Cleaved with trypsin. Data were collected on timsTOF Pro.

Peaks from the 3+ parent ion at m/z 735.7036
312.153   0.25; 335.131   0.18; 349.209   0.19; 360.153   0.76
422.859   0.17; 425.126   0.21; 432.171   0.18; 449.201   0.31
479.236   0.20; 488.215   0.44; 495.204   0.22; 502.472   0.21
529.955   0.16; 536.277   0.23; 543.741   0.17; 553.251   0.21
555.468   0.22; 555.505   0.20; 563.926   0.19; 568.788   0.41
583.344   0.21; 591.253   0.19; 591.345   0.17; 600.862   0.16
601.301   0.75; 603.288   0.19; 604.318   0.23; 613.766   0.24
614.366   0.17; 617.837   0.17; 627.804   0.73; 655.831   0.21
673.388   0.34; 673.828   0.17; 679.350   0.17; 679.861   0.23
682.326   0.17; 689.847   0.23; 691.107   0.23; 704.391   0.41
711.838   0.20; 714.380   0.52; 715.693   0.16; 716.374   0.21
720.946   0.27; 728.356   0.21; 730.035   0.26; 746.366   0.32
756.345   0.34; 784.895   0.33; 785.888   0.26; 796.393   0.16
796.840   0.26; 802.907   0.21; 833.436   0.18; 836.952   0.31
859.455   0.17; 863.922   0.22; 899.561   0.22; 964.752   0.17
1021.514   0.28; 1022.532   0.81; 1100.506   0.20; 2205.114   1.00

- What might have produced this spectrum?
  DMLQLIQDINSTENQLTTK
Confidence: secure, 99%

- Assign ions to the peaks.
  [(349.209, "y3+"), (704.391, "y6+"), (833.436, "y7+"), (1021.514, "y9+"), (682.326, "y12++"), (746.366, "y13++"), (802.907, "y14++"), (859.455, "y15++"), (360.153, "b3+"), (488.215, "b4+"), (601.301, "b5+"), (714.380, "b6+"), (673.828, "y12-NH3++"), (730.035, "parent-NH3+++"), (2205.114, "parent+"), (432.171, "int. NSTE")]

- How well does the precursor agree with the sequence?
  The mass error is -4.8 ppm, as the calculated m/z is 735.7071.

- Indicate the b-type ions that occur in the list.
  b3, b4, b5 and b6.

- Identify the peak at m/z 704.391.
  m/z 704.391 is assigned as y6+, that is, the last 6 residues (NQLTTK), charge 1+.

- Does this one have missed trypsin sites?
  The peptide contains none.